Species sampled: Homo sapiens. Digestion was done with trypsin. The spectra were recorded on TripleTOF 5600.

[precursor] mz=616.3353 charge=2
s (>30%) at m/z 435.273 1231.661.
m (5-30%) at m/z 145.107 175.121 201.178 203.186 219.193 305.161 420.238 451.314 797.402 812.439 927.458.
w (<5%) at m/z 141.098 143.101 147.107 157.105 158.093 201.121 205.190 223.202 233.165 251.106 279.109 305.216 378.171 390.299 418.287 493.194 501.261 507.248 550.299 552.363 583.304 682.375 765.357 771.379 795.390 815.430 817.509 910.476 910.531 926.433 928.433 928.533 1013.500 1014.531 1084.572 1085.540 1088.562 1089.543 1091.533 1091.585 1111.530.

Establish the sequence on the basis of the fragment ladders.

With a charge of 2+, the precursor at m/z 616.3353 amounts to 1230.656 Da as a neutral molecule.

The y ladder begins at 19.018 (water plus a proton) and is read from the C-terminus:
y1 175.121: +156.103 = R
y3 435.273: +260.152 = a gap consistent with F + L/I
y4 550.299: +115.026 = D
y6 812.439: +262.140 = a gap consistent with V + Y
From the final y ion to the full peptide (MH+): 419.22 = D with the terminal +304.21

b series read N-terminus first; origin at a proton (1.007):
b1 420.238: +419.231 = D with the terminal +304.21
b2 583.304: +163.066 = Y
b3 682.375: +99.071 = V
b4 797.402: +115.027 = D
b5 910.476: +113.074 = L/I
Beyond the last b ion, up to the whole peptide (MH+, less water): 303.18 = a gap consistent with F + R

Between the cleavages of b 910.476 and y 175.121, by the precursor mass: 147.07 = F

Peptide: [iTRAQ8plex]-DYVDLFR | calculated mass: 1230.655 Da. Note that the steps do not separate L from I.

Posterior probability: 99%
Peak assignments: y1-NH3 = 158.093; y1 = 175.121; y2-NH3 = 305.161; intact tag = 305.216; b1 = 420.238; y3 = 435.273; y4 = 550.299; b2 = 583.304; b3 = 682.375; b4 = 797.402; y6 = 812.439; b5 = 910.476; precursor = 1231.661